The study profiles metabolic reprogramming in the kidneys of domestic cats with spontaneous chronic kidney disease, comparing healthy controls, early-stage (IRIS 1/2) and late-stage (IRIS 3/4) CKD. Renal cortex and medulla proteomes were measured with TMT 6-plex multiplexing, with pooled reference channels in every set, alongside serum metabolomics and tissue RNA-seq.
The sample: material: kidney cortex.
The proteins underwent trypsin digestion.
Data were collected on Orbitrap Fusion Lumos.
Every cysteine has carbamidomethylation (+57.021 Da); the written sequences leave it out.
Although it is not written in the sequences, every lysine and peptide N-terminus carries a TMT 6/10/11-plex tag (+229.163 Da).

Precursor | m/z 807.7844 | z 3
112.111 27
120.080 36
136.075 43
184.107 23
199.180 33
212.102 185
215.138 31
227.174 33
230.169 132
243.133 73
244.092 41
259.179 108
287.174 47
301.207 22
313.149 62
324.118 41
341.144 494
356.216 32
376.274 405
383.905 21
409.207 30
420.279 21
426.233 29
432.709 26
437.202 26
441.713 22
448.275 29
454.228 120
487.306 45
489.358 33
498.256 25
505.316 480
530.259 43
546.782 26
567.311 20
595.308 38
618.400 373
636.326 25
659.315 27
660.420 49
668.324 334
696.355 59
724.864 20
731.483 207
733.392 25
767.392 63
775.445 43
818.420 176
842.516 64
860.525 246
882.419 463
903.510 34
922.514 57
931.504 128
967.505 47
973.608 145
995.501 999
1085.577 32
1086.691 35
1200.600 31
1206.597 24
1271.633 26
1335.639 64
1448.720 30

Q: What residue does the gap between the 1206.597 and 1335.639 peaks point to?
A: Difference 129.042, in line with glutamate (E) (residue mass 129.043).

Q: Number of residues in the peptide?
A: The peptide has 17 residues.

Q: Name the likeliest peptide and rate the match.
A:
1. AFM[+15.9949]TADLPNELIELLEK: almost certain

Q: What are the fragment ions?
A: 120.080 -> imm(F), 184.107 -> int PN-CO, 199.180 -> int LI-CO, 212.102 -> int PN, 215.138 -> int EL-CO, 227.174 -> int LI, 230.169 -> intact tag, 243.133 -> int EL, 244.092 -> int NE, 301.207 -> b1, 341.144 -> int PNE, 356.216 -> int ELI, 376.274 -> y1, 420.279 -> a2, 448.275 -> b2, 454.228 -> int LPNE, 487.306 -> y6++, 505.316 -> y2, 567.311 -> a3, 595.308 -> b3, 618.400 -> y3, 696.355 -> b4, 731.483 -> y4, 767.392 -> b5, 818.420 -> b6-CH4SO, 842.516 -> y5-H2O, 860.525 -> y5, 882.419 -> b6, 931.504 -> b7-CH4SO, 967.505 -> a7, 973.608 -> y6, 995.501 -> b7, 1086.691 -> y7, 1206.597 -> b9, 1271.633 -> b10-CH4SO, 1335.639 -> b10, 1448.720 -> b11

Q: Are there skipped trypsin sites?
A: It has none.